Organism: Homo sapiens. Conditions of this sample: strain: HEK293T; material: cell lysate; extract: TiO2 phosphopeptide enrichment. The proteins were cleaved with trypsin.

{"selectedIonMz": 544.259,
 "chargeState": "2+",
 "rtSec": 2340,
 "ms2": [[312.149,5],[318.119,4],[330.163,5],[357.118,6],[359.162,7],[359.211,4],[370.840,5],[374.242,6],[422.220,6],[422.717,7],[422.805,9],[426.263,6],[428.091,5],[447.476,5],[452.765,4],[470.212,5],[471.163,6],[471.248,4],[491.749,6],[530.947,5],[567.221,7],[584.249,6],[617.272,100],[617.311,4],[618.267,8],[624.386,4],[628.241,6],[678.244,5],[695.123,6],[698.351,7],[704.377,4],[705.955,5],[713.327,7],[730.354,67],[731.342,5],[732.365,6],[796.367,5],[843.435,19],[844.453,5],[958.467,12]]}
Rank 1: EDLLY[+79.9663]NLK
Probability correct: 99%
Modified residues: phosphorylation on Y5; Calculated monoisotopic mass: 1086.4998 Da; Share of listed intensity explained: 60%; Cleavages seen: 5 of 7; Protein: Asparagine synthetase domain-containing protein 1 (ASNSD1, Q9NWL6); Location: 21-28; Taxon: Homo sapiens; Observed mass: 1086.503 Da; Residues whose order the peaks leave open: N6-K8
Identified fragments:
m/z 330.163: a3
m/z 374.242: y3
m/z 422.220: y6^2+
m/z 471.163: int. LY[+79.9663]N
m/z 471.248: b4
m/z 584.249: int. LLY[+79.9663]N
m/z 617.272: y4
m/z 713.327: y5-17
m/z 730.354: y5
m/z 843.435: y6
m/z 958.467: y7